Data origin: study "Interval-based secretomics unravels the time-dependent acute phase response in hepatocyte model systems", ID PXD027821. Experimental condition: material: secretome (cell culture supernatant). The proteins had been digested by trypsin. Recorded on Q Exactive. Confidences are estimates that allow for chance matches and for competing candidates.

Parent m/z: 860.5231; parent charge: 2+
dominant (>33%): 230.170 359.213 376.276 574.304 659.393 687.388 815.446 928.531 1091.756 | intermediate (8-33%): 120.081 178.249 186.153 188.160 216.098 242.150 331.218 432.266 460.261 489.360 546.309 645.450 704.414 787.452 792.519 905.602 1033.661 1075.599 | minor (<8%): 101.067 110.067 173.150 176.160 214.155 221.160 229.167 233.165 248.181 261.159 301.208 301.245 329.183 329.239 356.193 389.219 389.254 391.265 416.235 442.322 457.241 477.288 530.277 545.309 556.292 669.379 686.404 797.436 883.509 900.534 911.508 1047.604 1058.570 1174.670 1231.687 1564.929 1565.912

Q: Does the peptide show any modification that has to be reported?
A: Yes: a TMT 6/10/11-plex tag on the N-terminus and a TMT 6/10/11-plex tag on K11.

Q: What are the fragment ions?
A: y1 376.28, y2 489.36, y4 645.45, y5 792.52, y6 905.60, y7 1033.66, b1 359.21, b2 460.26, b3 574.30, b4 687.39, b5 815.45, b6 928.53, b7 1075.60, b8 1174.67, b9 1231.69, b3-H2O 556.29, b4-H2O 669.38, b5-H2O 797.44, b6-NH3 911.51, b7-NH3 1058.57, a1 331.22, a2 432.27, a3 546.31, a4 659.39, a5 787.45, a6 900.53, a7 1047.60, internal IQ-CO 214.16, internal TN 216.10, internal LF-CO 233.17, internal IQ 242.15, internal LF 261.16, internal TNI 329.18, internal NIQ 356.19, internal QLF 389.22, internal TNIQ 457.24, imm(F) 120.08, intact tag 230.17

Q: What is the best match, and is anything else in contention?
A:
#1 (+229.16)-ETNIQLFVGLK(+229.16) 99%

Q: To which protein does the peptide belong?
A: Selenocysteine-specific elongation factor (EEFSEC, P57772), residues 497 to 507.